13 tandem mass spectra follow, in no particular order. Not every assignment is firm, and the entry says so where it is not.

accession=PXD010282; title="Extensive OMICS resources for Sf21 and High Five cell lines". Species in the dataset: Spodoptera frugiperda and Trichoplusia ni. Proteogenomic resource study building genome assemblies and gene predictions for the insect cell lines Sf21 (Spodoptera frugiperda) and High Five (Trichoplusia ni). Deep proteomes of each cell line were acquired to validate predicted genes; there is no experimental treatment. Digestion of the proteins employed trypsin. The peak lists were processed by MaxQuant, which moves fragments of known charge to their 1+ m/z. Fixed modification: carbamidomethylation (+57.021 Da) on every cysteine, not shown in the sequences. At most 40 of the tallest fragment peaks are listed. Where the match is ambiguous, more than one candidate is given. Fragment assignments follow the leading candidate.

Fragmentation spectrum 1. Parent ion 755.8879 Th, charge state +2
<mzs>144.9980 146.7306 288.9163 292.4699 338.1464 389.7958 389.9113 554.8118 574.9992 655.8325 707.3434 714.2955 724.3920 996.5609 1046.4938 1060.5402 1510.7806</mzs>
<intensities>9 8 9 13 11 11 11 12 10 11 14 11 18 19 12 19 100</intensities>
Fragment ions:
- y9, 1060.5402
- b3, 338.1464
Proposed peptide: AEHLALERPM[+15.9949]EAK (prob. 0.60)

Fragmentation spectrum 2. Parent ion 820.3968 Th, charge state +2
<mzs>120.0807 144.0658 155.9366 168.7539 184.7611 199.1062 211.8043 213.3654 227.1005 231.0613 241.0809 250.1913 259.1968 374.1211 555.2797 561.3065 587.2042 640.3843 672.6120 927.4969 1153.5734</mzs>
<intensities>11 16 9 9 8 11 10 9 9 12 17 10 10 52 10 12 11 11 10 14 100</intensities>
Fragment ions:
- y9, 927.4969
- y11, 1153.5734
- b1, 144.0658
- b3, 374.1211
- b2-H2O, 241.0809
- internal PE-CO, 199.1062
- internal PE, 227.1005
- internal DD, 231.0613
- internal PETGAV, 555.2797
- Imm-F, 120.0807
Proposed peptide: [+42.0106]-TDDIPETGAVFTFGK (prob. 0.90)

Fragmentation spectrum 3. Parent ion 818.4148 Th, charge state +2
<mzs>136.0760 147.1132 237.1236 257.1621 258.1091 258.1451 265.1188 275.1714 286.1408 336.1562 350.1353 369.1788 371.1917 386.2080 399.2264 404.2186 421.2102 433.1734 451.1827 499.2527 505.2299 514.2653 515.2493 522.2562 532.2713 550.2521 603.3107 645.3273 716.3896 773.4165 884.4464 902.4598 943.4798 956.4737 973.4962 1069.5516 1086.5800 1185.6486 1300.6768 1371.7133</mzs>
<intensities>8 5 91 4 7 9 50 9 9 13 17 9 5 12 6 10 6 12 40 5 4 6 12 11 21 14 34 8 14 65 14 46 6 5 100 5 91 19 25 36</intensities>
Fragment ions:
- y1, 147.1132
- y2, 275.1714
- y3, 404.2186
- y4, 532.2713
- y5, 603.3107
- y6, 716.3896
- y7, 773.4165
- y8, 902.4598
- y9, 973.4962
- y10, 1086.5800
- y11, 1185.6486
- y12, 1300.6768
- y13, 1371.7133
- b2, 265.1188
- b3, 336.1562
- b4, 451.1827
- b5, 550.2521
- y2-H2O, 257.1621
- y2-NH3, 258.1451
- y3-H2O, 386.2080
- y4-H2O, 514.2653
- y4-NH3, 515.2493
- y8-H2O, 884.4464
- y9-NH3, 956.4737
- y10-NH3, 1069.5516
- b4-H2O, 433.1734
- b6-H2O, 645.3273
- a2, 237.1236
- a5, 522.2562
- internal QE, 258.1091
- internal ADV, 286.1408
- internal YAD, 350.1353
- internal LAEG, 371.1917
- internal ADVL, 399.2264
- Imm-Y, 136.0760
Proposed peptide: TYADVLAEGLAQEQK (prob. 0.99)

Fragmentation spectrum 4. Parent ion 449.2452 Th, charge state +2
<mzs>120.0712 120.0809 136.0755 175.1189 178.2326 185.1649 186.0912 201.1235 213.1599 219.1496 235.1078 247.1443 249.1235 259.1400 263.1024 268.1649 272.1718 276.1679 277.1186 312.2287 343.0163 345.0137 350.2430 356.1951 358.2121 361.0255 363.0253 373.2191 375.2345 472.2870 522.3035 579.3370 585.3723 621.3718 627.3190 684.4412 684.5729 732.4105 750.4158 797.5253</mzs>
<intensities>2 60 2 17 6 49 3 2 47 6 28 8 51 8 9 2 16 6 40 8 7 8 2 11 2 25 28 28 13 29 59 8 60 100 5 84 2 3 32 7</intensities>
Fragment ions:
- y1, 175.1189
- y2, 276.1679
- y3, 375.2345
- y4, 522.3035
- y5, 621.3718
- y6, 750.4158
- b2, 277.1186
- y2-NH3, 259.1400
- y3-NH3, 358.2121
- y6-H2O, 732.4105
- a2, 249.1235
- internal VT, 201.1235
- internal VF-CO, 219.1496
- internal VF, 247.1443
- Imm-F, 120.0809
Proposed peptide: FEVFVTR (prob. 0.99)

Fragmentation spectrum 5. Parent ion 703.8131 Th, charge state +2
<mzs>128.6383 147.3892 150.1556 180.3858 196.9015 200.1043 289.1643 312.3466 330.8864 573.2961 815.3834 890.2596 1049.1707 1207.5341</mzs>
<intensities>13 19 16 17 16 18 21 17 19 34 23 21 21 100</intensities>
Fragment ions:
- y2, 289.1643
- y4, 573.2961
- y9, 1207.5341
- b2, 200.1043
Proposed peptide: AQDYNNQHFNR (prob. 0.90)

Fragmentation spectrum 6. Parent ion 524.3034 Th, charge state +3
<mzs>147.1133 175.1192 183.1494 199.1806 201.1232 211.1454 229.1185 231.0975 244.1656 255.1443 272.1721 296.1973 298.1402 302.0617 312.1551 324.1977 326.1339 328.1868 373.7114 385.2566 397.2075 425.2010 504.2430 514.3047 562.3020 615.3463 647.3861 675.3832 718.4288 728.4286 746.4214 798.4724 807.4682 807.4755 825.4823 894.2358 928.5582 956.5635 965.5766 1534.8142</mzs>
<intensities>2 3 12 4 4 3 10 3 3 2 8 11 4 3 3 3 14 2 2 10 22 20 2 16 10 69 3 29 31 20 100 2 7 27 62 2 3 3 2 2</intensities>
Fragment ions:
- y1, 175.1192
- y2, 272.1721
- y3, 385.2566
- y4, 514.3047
- y5, 615.3463
- y6, 728.4286
- y7, 825.4823
- b4, 562.3020
- b5, 675.3832
- b6, 746.4214
- b6 2+, 373.7114
- b8, 956.5635
- y2-NH3, 255.1443
- y7-H2O, 807.4755
- a5, 647.3861
- a6, 718.4288
- a8, 928.5582
- internal PL-CO, 183.1494
- internal PL, 211.1454
- internal TE, 231.0975
Proposed peptide: YRELLAPLTELPR (prob. 0.99)

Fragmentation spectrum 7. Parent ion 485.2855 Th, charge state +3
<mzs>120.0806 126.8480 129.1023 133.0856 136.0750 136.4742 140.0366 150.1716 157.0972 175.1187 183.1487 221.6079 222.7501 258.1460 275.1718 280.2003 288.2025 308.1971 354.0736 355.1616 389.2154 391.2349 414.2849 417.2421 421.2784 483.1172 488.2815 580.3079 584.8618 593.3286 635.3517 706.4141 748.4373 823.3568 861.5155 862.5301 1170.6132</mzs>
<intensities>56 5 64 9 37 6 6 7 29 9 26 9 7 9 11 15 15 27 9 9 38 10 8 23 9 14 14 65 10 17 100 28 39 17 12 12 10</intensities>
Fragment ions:
- y2, 275.1718
- y3, 389.2154
- y4, 488.2815
- y5, 635.3517
- y6, 748.4373
- y7, 861.5155
- y10 2+, 584.8618
- b2, 157.0972
- b6, 593.3286
- b7, 706.4141
- a2, 129.1023
- a3, 258.1460
- internal PPI, 308.1971
- internal PPII, 421.2784
- Imm-F, 120.0806
Proposed peptide: GVEPPIIIFVNQK (prob. 0.99)

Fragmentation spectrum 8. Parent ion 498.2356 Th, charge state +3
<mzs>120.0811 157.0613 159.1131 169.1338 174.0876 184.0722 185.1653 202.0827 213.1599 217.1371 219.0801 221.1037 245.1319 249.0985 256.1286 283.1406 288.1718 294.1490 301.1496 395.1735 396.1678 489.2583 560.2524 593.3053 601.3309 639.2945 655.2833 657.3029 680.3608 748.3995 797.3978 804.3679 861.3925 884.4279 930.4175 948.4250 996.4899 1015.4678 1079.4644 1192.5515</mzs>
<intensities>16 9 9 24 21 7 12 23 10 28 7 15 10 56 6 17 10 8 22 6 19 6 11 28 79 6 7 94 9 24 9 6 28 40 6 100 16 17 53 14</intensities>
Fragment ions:
- y2, 294.1490
- y4, 560.2524
- y5, 657.3029
- y6, 804.3679
- y7, 861.3925
- y8, 948.4250
- y9, 1079.4644
- y10, 1192.5515
- b2, 202.0827
- b3, 301.1496
- y5-CH4SO, 593.3053
- y5-H2O, 639.2945
- y7-CH4SO, 797.3978
- y8-CH4SO, 884.4279
- y8-H2O, 930.4175
- y9-CH4SO, 1015.4678
- b2-H2O, 184.0722
- b3-H2O, 283.1406
- a2, 174.0876
- internal VL-CO, 185.1653
- internal VL, 213.1599
- internal LM-CO, 217.1371
- internal MS, 219.0801
- internal LM, 245.1319
- Imm-F, 120.0811
Proposed peptide: NSVLMSGFPHEM[+15.9949]K (prob. 0.65) / NSVIMSGFPHEM[+15.9949]K (prob. 0.35)
These differ only by I and L, which have the same mass.

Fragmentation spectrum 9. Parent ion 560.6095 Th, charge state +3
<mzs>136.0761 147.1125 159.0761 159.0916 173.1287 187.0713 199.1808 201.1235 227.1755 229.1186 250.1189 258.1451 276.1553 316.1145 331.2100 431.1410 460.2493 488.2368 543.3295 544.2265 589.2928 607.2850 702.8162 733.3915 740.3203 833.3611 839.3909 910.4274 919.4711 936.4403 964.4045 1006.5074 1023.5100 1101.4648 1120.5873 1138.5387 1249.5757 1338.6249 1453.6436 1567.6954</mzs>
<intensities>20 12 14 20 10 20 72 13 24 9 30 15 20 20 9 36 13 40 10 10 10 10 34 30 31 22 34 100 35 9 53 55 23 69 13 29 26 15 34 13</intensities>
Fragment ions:
- y1, 147.1125
- y2, 276.1553
- y4, 488.2368
- y6, 740.3203
- y7, 839.3909
- y8, 910.4274
- y9, 1023.5100
- y10, 1138.5387
- y12, 1338.6249
- y13, 1453.6436
- b2, 227.1755
- y2-H2O, 258.1451
- y5-H2O, 607.2850
- y11-H2O, 1249.5757
- a2, 199.1808
- internal DA-CO, 159.0761
- internal DA, 187.0713
- internal LD-CO, 201.1235
- internal LD, 229.1186
- internal DAE, 316.1145
- internal DAED, 431.1410
Proposed peptide: LLDAEDIAVDHPDEK (prob. 0.99)

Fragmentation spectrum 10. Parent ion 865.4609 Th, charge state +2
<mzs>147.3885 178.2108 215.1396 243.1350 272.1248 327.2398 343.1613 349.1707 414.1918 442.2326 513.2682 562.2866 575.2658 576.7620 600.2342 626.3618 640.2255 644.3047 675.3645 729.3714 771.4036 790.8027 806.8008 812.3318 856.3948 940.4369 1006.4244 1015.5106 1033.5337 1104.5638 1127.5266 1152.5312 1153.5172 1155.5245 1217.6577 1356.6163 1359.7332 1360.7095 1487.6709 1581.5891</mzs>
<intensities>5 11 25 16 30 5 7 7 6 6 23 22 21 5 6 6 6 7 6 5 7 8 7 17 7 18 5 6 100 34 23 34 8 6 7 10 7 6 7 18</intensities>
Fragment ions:
- y6, 562.2866
- y7, 675.3645
- y10, 1033.5337
- y11, 1104.5638
- y12, 1217.6577
- y14, 1359.7332
- b3, 272.1248
- b5, 442.2326
- b6, 513.2682
- b7, 626.3618
- y8-H2O, 771.4036
- internal PFNIGD, 644.3047
Proposed peptide: DGVVAALAPFNIGDSVGK (prob. 0.90)

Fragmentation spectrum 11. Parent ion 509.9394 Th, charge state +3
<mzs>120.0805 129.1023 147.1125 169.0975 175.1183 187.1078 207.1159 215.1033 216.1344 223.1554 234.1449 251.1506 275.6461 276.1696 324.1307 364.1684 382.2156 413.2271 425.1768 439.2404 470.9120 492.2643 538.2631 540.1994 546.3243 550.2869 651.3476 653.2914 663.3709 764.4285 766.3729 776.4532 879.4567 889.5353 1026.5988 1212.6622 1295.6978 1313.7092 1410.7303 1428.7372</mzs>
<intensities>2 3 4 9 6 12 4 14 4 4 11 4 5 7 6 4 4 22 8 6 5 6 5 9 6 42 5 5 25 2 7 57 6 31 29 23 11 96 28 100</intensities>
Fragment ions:
- y1, 175.1183
- y2, 276.1696
- y3, 413.2271
- y3 2+, 207.1159
- y4, 550.2869
- y4 2+, 275.6461
- y5, 663.3709
- y6, 776.4532
- y7, 889.5353
- y8, 1026.5988
- y10, 1212.6622
- y11, 1313.7092
- y12, 1428.7372
- b2, 215.1033
- y11-H2O, 1295.6978
- y12-H2O, 1410.7303
- a2, 187.1078
- internal HI-CO, 223.1554
- internal HI, 251.1506
- internal GEH, 324.1307
- internal TGEH, 425.1768
Proposed peptide: VDTGEHILIHHTR (prob. 0.99)

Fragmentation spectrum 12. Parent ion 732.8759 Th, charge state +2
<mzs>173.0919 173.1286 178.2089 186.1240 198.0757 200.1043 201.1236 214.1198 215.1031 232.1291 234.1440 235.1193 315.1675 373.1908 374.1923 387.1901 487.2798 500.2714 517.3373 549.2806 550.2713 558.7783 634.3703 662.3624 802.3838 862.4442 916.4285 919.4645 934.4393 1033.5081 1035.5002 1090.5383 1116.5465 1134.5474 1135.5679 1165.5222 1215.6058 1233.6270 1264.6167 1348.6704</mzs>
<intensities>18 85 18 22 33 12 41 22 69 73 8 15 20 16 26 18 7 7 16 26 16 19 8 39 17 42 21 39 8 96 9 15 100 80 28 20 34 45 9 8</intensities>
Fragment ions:
- y2, 232.1291
- y12, 1264.6167
- b2, 201.1236
- b3, 315.1675
- b5, 549.2806
- b6, 662.3624
- b8, 862.4442
- b9, 919.4645
- b10, 1033.5081
- b11, 1134.5474
- b12, 1233.6270
- y2-H2O, 214.1198
- y2-NH3, 215.1031
- b11-H2O, 1116.5465
- b11-H2O 2+, 558.7783
- b12-H2O, 1215.6058
- a2, 173.1286
- a6, 634.3703
- internal PH, 235.1193
Proposed peptide: SINPHLAEGNTVNV (prob. 0.99)

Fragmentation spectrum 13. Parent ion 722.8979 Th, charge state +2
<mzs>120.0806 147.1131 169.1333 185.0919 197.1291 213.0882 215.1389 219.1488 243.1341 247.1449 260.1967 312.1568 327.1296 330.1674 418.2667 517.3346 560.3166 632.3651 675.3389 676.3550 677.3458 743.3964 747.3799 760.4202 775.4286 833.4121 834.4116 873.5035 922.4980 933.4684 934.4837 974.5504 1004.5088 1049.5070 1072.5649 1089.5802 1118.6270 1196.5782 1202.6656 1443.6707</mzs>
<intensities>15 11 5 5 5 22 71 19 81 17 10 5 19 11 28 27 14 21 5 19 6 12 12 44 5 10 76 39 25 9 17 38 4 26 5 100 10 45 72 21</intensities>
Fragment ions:
- y1, 147.1131
- y2, 260.1967
- y4, 418.2667
- y5, 517.3346
- y6, 632.3651
- y7, 760.4202
- y8, 873.5035
- y9, 974.5504
- y10, 1089.5802
- y11, 1202.6656
- b2, 243.1341
- y7-NH3, 743.3964
- a2, 215.1389
- internal IDT-H2O, 312.1568
- internal IDT, 330.1674
Proposed peptide: LEIDTLQDVGTLK (prob. 0.99)